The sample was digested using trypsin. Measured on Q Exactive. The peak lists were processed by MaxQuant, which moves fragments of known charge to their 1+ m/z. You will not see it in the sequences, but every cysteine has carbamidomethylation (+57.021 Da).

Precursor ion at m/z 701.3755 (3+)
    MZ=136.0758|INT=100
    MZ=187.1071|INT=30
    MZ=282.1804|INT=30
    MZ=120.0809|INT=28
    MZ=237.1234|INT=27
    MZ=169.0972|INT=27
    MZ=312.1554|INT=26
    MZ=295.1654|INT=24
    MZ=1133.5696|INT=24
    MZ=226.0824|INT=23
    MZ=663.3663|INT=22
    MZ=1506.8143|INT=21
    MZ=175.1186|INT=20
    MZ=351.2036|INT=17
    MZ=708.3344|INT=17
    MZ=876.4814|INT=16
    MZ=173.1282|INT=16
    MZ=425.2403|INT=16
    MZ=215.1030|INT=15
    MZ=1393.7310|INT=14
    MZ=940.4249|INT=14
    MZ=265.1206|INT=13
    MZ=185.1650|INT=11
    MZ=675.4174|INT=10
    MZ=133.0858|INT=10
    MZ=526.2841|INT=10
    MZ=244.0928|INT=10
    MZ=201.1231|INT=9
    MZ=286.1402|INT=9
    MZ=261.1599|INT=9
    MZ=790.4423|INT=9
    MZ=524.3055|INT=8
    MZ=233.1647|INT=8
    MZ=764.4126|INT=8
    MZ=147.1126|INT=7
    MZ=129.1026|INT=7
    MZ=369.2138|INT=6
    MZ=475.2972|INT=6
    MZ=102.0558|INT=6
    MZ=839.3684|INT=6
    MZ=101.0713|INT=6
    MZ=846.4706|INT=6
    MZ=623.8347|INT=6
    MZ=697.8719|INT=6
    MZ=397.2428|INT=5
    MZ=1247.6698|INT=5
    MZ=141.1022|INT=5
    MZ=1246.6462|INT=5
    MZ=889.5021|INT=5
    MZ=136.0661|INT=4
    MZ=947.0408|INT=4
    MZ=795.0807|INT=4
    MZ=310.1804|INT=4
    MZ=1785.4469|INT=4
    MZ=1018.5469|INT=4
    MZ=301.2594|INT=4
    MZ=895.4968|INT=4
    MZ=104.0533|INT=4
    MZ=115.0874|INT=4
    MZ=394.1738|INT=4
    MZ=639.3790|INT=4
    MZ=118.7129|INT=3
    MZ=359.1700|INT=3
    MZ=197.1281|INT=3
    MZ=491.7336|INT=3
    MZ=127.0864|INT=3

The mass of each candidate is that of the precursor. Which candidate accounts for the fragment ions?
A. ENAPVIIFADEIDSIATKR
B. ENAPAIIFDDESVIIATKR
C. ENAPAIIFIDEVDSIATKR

Option C, ENAPAIIFIDEVDSIATKR.

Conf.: 0.99
Ions assigned: 175.12 y1, 475.30 y4, 675.42 y6, 790.44 y7, 889.50 y8, 1018.55 y9, 1133.57 y10, 1246.65 y11, 623.83 y11²⁺, 1393.73 y12, 1506.81 y13, 244.09 b2, 226.08 b2-H2O, 394.17 b4-H2O, 102.06 a1, 282.18 int PAI, 120.08 Imm-F